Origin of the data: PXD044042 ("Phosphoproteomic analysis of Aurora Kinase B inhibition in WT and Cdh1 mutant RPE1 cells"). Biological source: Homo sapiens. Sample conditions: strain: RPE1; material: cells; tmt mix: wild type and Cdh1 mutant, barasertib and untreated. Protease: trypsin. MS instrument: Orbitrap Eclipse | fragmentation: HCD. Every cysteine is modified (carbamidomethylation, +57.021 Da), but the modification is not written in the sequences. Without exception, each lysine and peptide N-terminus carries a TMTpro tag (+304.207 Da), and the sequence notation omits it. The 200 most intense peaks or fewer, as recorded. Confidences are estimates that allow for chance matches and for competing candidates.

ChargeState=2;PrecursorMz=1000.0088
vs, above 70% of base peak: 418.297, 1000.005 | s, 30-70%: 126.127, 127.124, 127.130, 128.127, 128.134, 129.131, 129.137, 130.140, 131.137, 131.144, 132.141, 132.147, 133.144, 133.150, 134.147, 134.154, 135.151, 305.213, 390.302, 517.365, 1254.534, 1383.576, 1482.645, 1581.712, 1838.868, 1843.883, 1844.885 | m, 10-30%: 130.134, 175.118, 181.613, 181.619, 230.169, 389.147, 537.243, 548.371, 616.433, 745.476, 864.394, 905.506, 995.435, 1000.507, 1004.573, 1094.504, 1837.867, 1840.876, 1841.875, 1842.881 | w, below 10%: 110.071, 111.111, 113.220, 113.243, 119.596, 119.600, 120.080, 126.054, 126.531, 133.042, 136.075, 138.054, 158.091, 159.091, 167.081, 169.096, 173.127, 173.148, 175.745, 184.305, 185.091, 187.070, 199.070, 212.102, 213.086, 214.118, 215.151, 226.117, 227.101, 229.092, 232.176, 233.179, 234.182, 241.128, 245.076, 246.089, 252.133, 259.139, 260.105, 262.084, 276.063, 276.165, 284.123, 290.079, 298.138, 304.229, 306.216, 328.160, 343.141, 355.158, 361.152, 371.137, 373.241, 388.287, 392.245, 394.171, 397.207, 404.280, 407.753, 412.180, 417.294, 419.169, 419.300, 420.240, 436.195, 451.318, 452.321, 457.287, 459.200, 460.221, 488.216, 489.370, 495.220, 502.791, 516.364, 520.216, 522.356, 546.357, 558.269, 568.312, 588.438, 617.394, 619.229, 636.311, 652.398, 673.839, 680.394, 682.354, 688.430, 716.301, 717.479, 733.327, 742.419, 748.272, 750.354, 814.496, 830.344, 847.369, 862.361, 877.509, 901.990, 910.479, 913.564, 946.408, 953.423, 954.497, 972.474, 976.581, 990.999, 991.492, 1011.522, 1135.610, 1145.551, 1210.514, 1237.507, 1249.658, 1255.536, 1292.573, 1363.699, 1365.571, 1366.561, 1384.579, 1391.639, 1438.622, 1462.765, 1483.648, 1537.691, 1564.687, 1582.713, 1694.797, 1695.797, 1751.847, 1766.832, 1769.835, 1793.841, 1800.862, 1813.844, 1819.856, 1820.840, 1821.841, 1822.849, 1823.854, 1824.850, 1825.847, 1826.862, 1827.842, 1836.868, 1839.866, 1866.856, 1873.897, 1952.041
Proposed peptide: LVVECVMNNVTCTR (99%)
PTMs: only the fixed ones | Calculated monoisotopic mass: 1998.0021 Da | Precursor error: +0.5 ppm | Matched intensity: 73% | Organism: Homo sapiens
Fragment annotation:
175.118	y1
276.165	y2
436.195	y3
537.243	y4
636.311	y5
750.354	y6
864.394	y7
995.435	y8
1094.504	y9
1254.534	y10
1383.576	y11
1482.645	y12
1581.712	y13
418.297	b1
517.365	b2
616.433	b3
745.476	b4
905.506	b5
1004.573	b6
1135.610	b7
1249.658	b8
1363.699	b9
1462.765	b10
158.091	y1-NH3
259.139	y2-NH3
419.169	y3-NH3
520.216	y4-NH3
733.327	y6-NH3
847.369	y7-NH3
1237.507	y10-NH3
1365.571	y11-H2O
1366.561	y11-NH3
1564.687	y13-NH3
390.302	a1
489.370	a2
588.438	a3
717.479	a4
877.509	a5
976.581	a6
990.999	precursor-H2O++
991.492	precursor-NH3++
1000.005	precursor++
214.118	NV internal
229.092	NN internal
246.089	MN internal
260.105	CV internal
262.084	TC internal
290.079	EC internal
328.160	NNV internal
343.141	VTC-H2O internal
361.152	VTC internal
371.137	VEC-H2O internal
389.147	VEC internal
459.200	VMNN internal
488.216	VVEC internal
133.042	imm C(cam)
305.213	whole tag
126.127	reporter ion
127.124	reporter ion
127.130	reporter ion
128.127	reporter ion
128.134	reporter ion
129.131	reporter ion
129.137	reporter ion
130.134	reporter ion
130.140	reporter ion
131.137	reporter ion
131.144	reporter ion
132.141	reporter ion
132.147	reporter ion
133.144	reporter ion
133.150	reporter ion
134.147	reporter ion
134.154	reporter ion
135.151	reporter ion
306.216	whole tag isotope
419.300	b1 isotope
1000.507	precursor++ isotope
1255.536	y10 isotope
1384.579	y11 isotope
1483.648	y12 isotope
1582.713	y13 isotope